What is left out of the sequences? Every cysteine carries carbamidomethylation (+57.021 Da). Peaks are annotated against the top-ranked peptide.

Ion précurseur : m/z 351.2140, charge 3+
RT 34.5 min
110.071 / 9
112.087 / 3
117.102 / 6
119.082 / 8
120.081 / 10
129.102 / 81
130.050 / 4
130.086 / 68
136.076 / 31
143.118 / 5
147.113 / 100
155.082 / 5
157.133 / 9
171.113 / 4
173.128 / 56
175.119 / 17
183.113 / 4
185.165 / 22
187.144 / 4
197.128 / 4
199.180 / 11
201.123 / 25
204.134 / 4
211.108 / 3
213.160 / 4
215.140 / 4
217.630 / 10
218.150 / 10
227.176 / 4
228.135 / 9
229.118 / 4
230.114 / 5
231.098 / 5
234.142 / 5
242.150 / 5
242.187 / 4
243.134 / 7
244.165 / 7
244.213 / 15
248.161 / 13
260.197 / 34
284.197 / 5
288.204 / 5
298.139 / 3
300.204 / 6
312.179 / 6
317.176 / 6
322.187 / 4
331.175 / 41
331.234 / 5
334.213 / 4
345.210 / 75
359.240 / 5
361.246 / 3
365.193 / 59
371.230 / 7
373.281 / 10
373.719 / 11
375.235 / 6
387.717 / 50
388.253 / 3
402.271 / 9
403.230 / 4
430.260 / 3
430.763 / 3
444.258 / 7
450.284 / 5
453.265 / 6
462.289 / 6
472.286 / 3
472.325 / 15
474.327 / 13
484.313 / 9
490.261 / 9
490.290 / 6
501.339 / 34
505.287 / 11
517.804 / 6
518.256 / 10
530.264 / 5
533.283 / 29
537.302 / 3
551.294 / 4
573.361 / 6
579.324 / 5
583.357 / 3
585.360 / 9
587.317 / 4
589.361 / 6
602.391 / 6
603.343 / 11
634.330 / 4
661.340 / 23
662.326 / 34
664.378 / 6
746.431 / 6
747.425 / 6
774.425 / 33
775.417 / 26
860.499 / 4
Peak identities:
147.11 y1
260.20 y2
373.28 y3
187.14 y3²⁺
573.36 y5
462.29 y8²⁺
453.27 b8²⁺
129.10 y1-H2O
130.09 y1-NH3
242.19 y2-H2O
484.31 y4-H2O
365.19 b3-NH3
533.28 b5-NH3
661.34 b6-H2O
662.33 b6-NH3
331.18 b6-H2O²⁺
774.43 b7-H2O
775.42 b7-NH3
387.72 b7-H2O²⁺
444.26 b8-H2O²⁺
345.21 precursor-H2O³⁺
199.18 LI-CO internal
215.14 EL-CO internal
227.18 LI internal
243.13 EL internal
298.14 PAE internal
551.29 PRPAE internal
664.38 PRPAEL internal
112.09 immonium R-NH3
Peptide: QPRPAELIK
Estimated confidence: 98%
Elemental formula: C47H82N14O13
Calculated mass: 1050.6186 Da
Precursor mass error: +1.5 ppm
Observed mass: 1050.620 Da
Probable co-eluting peptide: TVVALAK, charge 2, m/z 351.23; its peaks: b2 201.12, y2 218.15, y3 331.23, b4 371.23, y4 402.27, y5 501.34

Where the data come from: This one is from Entamoeba histolytica HM-1:IMSS. For digestion, trypsin was used. Spectra from Orbitrap Fusion Lumos.